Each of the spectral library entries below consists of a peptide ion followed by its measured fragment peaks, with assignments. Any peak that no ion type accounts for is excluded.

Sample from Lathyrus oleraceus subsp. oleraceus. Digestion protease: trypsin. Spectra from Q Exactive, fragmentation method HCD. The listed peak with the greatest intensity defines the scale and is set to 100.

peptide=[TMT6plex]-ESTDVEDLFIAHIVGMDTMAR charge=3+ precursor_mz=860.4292
[110.072,70] <H immonium>
[120.081,65] <F immonium>
[158.092,10] <y1-NH3>
[175.119,25] <y1>
[181.109,10] <internal-AH-CO>
[209.103,24] <internal-AH>
[223.155,23] <internal-HI-CO>
[227.066,8] <internal-ED-H2O>
[229.118,10] <internal-VE>
[229.129,7] <y2-NH3>
[230.170,25] <cleaved tag>
[245.076,16] <internal-ED>
[251.150,14] <internal-HI>
[322.187,18] <internal-IAH>
[359.213,12] <b1>
[478.244,35] <y4>
[662.320,76] <b4>
[761.389,35] <b5>
[781.333,25] <y7>
[880.403,41] <y8>
[890.431,18] <b6>
[993.479,13] <y9>
[1005.455,100] <b7>
[1118.542,15] <b8>
[1119.548,19] <b8 isotope>
[1130.542,15] <y10>
[1265.616,14] <b9>
Estimated probability: 99%

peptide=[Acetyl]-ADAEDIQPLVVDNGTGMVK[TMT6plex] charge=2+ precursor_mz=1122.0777
[114.055,10] <b1>
[141.066,2] <internal-GT-H2O>
[159.076,13] <internal-GT>
[183.149,18] <internal-PL-CO>
[185.165,8] <internal-LV-CO>
[187.071,30] <internal-DA>
[199.144,2] <internal-VV>
[201.087,24] <a2>
[201.123,9] <internal-DI-CO>
[211.144,27] <internal-PL>
[213.160,2] <internal-LV>
[227.066,5] <internal-ED-H2O>
[229.082,59] <b2>
[229.118,2] <internal-DI>
[230.170,33] <cleaved tag>
[242.149,3] <internal-IQ>
[245.077,15] <internal-ED>
[272.124,43] <a3>
[282.109,3] <b3-H2O>
[298.103,12] <internal-DAE-H2O>
[300.119,100] <b3>
[310.212,18] <internal-PLV>
[316.114,56] <internal-DAE>
[339.203,8] <internal-IQP>
[376.275,56] <y1>
[409.281,4] <internal-PLVV>
[411.151,5] <b4-H2O>
[429.162,25] <b4>
[431.141,46] <internal-DAED>
[475.344,28] <y2>
[526.180,4] <b5-H2O>
[544.189,14] <b5>
[606.386,6] <y3>
[663.407,20] <y4>
[764.458,9] <y5>
[821.475,11] <y6>
[935.519,12] <y7>
[1033.519,4] <y8-NH3>
[1050.546,11] <y8>
[1149.615,11] <y9>
[1248.685,4] <y10>
[1458.828,7] <y12>
Estimated probability: 99%

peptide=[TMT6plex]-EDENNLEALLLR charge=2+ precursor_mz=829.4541
[112.087,13] <R-NH3 immonium>
[157.108,7] <y1-H2O>
[158.092,14] <y1-NH3>
[175.119,87] <y1>
[230.170,100] <cleaved tag>
[271.176,13] <y2-NH3>
[288.203,16] <y2>
[331.218,23] <a1>
[358.135,14] <internal-ENN>
[359.212,26] <b1>
[384.261,12] <y3-NH3>
[474.240,43] <b2>
[585.408,35] <y5>
[603.281,14] <b3>
[717.327,9] <b4>
[831.367,55] <b5>
[944.453,18] <b6>
[1055.623,12] <y9>
[1073.496,34] <b7>
[1144.528,16] <b8>
Estimated probability: 99%

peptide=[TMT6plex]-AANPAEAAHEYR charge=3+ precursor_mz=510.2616
[110.072,21] <H immonium>
[112.087,2] <R-NH3 immonium>
[136.076,2] <Y immonium>
[141.102,3] <internal-PA-CO>
[158.092,4] <y1-NH3>
[169.097,1] <internal-PA>
[173.092,1] <internal-AE-CO>
[175.119,13] <y1>
[181.108,2] <internal-AH-CO>
[201.087,2] <internal-AE>
[209.103,6] <internal-AH>
[230.170,13] <cleaved tag>
[239.114,3] <internal-HE-CO>
[249.098,3] <internal-HE-H2O>
[267.109,7] <internal-HE>
[273.212,4] <a1>
[280.140,4] <internal-AAH>
[298.140,2] <internal-PAE>
[301.207,11] <b1>
[302.645,8] <y4^2+>
[321.155,1] <y2-NH3>
[338.148,4] <internal-AHE>
[338.182,17] <y2>
[344.249,5] <a2>
[372.244,21] <b2>
[409.183,5] <internal-EAAH>
[449.215,2] <y3-H2O>
[450.198,1] <y3-NH3>
[458.293,13] <a3>
[467.225,6] <y3>
[486.287,100] <b3>
[583.341,2] <b4>
[587.258,2] <y4-NH3>
[604.284,6] <y4>
[626.381,3] <a5>
[637.350,1] <b5-NH3>
[654.378,4] <b5>
[675.321,6] <y5>
[746.358,7] <y6>
[783.420,2] <b6>
[857.391,2] <y7-H2O>
[875.400,8] <y7>
[946.443,2] <y8>
Estimated probability: 99%